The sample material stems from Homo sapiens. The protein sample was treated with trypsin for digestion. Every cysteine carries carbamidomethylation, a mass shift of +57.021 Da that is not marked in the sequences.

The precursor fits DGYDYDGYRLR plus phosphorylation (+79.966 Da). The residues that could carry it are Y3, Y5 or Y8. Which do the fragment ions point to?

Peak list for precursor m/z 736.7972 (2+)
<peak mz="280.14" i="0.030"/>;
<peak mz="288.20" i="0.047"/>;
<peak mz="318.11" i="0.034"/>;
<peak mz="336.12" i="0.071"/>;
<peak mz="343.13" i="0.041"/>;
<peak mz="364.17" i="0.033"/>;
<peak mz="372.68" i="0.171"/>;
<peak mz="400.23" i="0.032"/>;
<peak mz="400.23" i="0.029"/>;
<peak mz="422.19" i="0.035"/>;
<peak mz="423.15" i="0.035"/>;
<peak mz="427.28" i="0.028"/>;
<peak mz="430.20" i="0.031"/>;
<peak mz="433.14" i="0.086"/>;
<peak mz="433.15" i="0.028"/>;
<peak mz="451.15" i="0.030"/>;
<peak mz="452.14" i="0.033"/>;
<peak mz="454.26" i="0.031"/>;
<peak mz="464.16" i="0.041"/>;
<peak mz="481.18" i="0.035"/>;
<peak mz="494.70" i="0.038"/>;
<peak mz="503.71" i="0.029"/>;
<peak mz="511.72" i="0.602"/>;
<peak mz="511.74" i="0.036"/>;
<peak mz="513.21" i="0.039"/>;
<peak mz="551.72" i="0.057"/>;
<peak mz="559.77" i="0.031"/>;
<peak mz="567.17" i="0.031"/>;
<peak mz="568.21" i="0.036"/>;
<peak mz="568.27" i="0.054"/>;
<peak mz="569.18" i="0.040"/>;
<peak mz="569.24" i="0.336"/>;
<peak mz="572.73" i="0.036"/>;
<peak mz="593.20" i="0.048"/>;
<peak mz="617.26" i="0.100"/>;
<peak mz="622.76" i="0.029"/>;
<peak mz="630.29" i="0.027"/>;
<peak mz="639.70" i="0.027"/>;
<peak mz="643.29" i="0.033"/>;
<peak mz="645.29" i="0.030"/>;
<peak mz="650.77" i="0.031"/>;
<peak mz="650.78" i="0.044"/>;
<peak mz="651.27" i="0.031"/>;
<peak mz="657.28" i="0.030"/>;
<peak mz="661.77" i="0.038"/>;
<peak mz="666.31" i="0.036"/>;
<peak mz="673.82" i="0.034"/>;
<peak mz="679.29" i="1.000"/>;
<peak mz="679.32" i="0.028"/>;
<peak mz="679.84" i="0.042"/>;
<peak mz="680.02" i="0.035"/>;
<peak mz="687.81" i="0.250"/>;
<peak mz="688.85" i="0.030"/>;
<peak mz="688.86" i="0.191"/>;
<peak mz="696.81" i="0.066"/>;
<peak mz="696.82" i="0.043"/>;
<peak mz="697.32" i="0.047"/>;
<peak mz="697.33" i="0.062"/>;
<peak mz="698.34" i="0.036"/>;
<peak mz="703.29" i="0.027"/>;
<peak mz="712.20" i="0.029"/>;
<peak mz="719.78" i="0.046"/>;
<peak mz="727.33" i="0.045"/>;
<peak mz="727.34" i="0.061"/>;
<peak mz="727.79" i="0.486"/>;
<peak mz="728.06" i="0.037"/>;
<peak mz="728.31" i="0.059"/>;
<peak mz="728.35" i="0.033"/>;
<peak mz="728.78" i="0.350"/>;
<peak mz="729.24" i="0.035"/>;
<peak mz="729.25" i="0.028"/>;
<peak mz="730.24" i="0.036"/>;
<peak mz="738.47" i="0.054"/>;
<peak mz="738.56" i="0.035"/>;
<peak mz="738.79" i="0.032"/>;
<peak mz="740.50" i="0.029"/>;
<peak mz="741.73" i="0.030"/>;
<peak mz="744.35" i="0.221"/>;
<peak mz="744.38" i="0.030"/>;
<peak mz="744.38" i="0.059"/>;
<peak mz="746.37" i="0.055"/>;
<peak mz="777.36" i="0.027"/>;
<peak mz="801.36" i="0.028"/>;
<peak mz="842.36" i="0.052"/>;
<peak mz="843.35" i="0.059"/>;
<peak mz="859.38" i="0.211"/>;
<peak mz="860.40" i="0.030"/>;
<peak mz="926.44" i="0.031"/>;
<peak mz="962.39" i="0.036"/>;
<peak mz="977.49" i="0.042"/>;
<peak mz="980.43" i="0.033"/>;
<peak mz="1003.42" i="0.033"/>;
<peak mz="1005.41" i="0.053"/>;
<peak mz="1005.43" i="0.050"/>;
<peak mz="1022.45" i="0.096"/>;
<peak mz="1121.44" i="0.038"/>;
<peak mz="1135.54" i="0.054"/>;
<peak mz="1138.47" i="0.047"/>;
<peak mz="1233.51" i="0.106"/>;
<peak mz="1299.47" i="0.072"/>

Supporting ion data: y5++ at 372.68, y5 at 744.35 and y6 at 859.38. Fit: Y8, not Y5. Ion evidence (y7++ at 511.72, y8++ at 569.24 and y5 at 744.35) fits Y8, not Y3. The peptide is DGYDYDGY[Phospho]RLR; the site is Y8.

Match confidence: very strong
Annotated peaks: 288.20 is y2; 744.35 is y5; 372.68 is y5++; 859.38 is y6; 430.20 is y6++; 1022.45 is y7; 511.72 is y7++; 569.24 is y8++; 650.77 is y9++; 679.29 is y10++; 336.12 is b3; 451.15 is b4; 729.24 is b6; 593.20 is b9++; 427.28 is y3-NH3; 727.33 is y5-NH3; 364.17 is y5-NH3++; 842.36 is y6-NH3; 1005.41 is y7-NH3; 318.11 is b3-H2O; 433.14 is b4-H2O; 687.81 is precursor-H3PO4++; 727.79 is precursor-H2O++